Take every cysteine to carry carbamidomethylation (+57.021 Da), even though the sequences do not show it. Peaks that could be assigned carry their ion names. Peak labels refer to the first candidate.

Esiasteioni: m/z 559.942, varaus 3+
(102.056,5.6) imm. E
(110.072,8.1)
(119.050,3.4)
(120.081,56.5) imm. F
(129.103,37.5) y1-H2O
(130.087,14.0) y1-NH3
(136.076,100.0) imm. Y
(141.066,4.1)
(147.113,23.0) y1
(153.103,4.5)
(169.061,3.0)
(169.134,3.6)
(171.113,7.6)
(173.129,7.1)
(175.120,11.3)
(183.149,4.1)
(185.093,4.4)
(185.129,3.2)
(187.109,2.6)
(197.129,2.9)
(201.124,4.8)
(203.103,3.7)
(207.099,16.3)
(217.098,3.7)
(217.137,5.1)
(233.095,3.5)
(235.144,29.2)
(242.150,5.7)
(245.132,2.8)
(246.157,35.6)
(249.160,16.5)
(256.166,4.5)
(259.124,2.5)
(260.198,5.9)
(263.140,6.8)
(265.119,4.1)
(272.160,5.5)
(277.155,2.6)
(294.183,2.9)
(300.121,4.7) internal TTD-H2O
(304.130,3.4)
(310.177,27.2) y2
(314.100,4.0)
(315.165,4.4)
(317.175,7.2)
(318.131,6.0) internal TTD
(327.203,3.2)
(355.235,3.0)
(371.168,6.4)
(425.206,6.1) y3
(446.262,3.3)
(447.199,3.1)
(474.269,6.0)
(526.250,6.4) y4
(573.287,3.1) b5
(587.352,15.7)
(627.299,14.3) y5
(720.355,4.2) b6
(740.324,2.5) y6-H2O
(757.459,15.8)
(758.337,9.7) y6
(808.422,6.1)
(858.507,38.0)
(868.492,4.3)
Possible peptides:
1. KIDESFSLMTTDYK (99%)
Modified residues: none
Theoretical neutral mass: 1676.7967 Da
Explained intensity: 47%
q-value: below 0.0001
Precursor neutral mass: 1676.804 Da
Likely interfering peptide: VYTGILIDAR, 2+, precursor 560.82. Ions: 175.120 is y1 | 246.157 is y2 | 263.140 is b2 | 474.269 is y4 | 587.352 is y5 | 757.459 is y7 | 858.507 is y8

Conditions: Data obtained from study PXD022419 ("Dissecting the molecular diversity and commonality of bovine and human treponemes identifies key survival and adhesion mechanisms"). Experimental condition: material: cell pellet. Digestion enzyme: trypsin. These spectra were measured on Q Exactive.